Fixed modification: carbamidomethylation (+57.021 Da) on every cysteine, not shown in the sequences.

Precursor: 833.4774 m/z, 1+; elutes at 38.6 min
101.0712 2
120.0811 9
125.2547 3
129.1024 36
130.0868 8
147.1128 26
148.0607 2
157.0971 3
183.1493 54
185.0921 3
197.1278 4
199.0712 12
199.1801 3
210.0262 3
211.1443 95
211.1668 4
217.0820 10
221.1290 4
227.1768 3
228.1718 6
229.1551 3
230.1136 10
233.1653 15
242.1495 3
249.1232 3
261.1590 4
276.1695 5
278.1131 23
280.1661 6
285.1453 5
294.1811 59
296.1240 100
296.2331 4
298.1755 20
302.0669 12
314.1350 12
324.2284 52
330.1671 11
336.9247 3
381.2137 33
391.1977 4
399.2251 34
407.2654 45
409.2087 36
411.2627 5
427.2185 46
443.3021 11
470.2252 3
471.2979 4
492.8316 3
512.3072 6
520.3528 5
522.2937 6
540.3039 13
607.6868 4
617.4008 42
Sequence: ESPLLFK (99%)
Mods: none
Calculated mass: 832.4695 Da
Bond coverage: 5 of 6
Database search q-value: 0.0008
From protein: Moesin (Msn, P26041)
Order not shown by the fragments: E1-S2
Peak assignments: y1 +K at 147.1128; y2 +F at 294.1811; y3 +L at 407.2654; y4 +L at 520.3528; y5 +P at 617.4008; b2 +ES at 217.0820; b3 +P at 314.1350; b4 +L at 427.2185; b5 +L at 540.3039; y1-18 at 129.1024; y2-18 at 276.1695; b4-18 at 409.2087; b5-18 at 522.2937; a4 at 399.2251; a5 at 512.3072; int(SPL-18) at 280.1661; int(SPL) at 298.1755; int(PLL) at 324.2284; int(SPLL) at 411.2627; int(PLLF) at 471.2979; F immonium at 120.0811

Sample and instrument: Sample origin: Mus musculus. The protease here was trypsin. Data were collected on Q Exactive HF.